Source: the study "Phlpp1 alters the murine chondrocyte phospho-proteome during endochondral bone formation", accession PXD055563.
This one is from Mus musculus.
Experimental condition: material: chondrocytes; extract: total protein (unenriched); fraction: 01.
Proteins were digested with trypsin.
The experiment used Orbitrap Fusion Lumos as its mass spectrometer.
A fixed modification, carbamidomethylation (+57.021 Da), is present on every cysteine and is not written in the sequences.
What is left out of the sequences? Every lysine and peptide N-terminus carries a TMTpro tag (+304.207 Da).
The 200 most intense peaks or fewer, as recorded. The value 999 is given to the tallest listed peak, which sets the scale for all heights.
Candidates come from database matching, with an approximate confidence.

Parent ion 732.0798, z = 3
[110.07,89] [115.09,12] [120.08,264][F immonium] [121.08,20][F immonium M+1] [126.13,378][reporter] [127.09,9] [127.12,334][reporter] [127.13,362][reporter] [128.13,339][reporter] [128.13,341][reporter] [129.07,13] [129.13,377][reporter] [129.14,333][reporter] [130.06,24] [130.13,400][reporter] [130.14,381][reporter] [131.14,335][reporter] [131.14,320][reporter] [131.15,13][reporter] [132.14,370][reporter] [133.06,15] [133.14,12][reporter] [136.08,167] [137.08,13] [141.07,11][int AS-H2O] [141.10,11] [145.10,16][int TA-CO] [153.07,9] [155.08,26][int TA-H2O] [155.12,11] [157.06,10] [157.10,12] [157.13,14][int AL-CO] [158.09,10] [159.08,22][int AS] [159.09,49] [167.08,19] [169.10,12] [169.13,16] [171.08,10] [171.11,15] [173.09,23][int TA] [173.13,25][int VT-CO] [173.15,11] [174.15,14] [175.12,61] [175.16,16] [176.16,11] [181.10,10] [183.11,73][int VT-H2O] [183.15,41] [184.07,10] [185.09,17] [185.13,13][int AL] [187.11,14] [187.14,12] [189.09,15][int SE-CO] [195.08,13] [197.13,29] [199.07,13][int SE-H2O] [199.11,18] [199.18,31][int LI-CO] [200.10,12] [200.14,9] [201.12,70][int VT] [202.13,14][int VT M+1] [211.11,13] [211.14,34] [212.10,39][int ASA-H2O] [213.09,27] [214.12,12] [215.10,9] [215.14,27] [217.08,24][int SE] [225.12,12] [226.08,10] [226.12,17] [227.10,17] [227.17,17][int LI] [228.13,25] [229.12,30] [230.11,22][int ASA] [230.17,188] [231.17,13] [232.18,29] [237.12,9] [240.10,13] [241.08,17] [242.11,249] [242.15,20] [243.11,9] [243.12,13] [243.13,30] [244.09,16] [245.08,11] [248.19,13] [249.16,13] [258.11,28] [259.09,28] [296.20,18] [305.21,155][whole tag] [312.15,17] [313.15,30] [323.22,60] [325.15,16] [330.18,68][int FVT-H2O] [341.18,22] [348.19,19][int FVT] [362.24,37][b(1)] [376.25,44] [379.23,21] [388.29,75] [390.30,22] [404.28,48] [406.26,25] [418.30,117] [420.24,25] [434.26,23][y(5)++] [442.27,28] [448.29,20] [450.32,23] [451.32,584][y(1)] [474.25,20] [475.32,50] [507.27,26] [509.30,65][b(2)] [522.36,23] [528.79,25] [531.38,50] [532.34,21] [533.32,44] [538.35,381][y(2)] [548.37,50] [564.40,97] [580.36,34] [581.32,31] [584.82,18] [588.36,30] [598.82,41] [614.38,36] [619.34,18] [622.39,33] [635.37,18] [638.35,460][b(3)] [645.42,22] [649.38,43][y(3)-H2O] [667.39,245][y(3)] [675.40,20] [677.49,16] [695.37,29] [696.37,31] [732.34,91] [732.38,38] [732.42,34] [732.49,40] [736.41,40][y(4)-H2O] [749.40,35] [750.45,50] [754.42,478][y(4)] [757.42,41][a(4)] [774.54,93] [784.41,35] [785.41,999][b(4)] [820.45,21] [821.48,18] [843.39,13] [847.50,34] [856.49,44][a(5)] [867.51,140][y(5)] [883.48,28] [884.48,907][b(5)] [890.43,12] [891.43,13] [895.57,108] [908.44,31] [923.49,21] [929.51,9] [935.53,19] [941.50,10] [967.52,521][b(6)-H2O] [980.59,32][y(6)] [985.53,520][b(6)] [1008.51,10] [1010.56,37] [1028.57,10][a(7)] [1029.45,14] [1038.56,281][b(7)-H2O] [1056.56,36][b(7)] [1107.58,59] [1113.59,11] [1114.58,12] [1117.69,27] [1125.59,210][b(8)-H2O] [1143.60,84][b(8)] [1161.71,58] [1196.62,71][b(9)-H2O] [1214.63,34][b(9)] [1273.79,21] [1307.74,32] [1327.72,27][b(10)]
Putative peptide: GFEFVTASALISESK
Certainty: high, 99%
Elemental formula: C88[13C]14H162N18[15N]4O30; Theoretical neutral mass: 2193.2178 Da; Bond coverage: 14 of 14; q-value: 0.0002; From protein: Protein SON (Son, Q9QX47); Location: 1638-1652; Species: Mus musculus; Precursor neutral mass: 2193.218 Da